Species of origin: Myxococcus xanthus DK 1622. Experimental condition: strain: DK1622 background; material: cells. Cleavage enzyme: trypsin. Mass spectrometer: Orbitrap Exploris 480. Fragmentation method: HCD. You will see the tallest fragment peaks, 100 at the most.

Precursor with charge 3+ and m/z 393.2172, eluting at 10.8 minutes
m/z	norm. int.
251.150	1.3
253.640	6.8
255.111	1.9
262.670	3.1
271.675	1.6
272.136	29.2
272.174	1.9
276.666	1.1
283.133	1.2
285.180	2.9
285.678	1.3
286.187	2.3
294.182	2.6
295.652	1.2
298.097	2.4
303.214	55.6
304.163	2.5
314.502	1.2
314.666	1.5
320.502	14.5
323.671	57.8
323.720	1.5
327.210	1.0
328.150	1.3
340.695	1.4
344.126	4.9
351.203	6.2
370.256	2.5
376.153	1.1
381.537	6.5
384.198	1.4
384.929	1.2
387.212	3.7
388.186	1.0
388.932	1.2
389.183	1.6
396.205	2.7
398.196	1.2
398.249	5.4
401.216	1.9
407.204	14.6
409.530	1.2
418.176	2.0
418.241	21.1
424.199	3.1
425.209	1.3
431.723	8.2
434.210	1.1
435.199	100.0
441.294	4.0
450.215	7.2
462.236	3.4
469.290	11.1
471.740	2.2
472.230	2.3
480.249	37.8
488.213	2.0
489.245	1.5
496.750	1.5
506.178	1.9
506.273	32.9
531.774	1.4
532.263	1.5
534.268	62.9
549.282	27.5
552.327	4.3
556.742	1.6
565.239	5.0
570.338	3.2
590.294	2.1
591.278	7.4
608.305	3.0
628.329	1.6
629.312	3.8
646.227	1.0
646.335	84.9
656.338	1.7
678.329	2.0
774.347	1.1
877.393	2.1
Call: LRGAATQEGFK [90%]
Modifications: none
Formula: C51H84N16O16
Calculated mass: 1176.6251 Da
Intensity explained: 14%
Source protein: Probable cytosol aminopeptidase (pepA, Q1D2K4)
Location: 46-56
Taxon: Myxococcus xanthus
Measured neutral mass: 1176.630 Da
Order not fixed by the main ion series: L1-A4, F10-K11
Identified fragments: y2 294.182, y3 351.203, y4 480.249, y5 608.305, b4 398.249, b5 469.290, b6 570.338, y4-H2O 462.236, y5-H2O 590.294, y5-NH3 591.278, y5-H2O²⁺ 295.652, b6-H2O 552.327, b6-H2O²⁺ 276.666, b7-H2O²⁺ 340.695, a4 370.256, a5 441.294, prec-H2O³⁺ 387.212
Probably mixed in: RDYVPMDKR, charge 3, m/z 393.87; its peaks: b2 272.136, y2 303.214, y3 418.241, b3 435.199, b4 534.268, y4 549.282, y5 646.335, b7 877.393